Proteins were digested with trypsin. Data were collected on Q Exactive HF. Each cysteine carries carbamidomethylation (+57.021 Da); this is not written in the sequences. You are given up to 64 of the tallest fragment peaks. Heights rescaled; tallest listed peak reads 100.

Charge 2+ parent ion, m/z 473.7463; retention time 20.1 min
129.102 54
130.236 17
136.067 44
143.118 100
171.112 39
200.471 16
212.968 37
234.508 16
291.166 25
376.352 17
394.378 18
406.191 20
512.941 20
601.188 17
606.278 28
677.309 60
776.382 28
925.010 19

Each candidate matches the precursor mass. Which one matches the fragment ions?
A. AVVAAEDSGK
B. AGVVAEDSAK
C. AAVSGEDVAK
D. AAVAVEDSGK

Answer: A
Ion matches (b and y): 6 for A, 0 for B, 0 for C and 2 for D.

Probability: 99%
Assignments:
129.102	y1-H2O
143.118	a2
171.112	b2
291.166	y3
406.191	y4
606.278	y6
677.309	y7
776.382	y8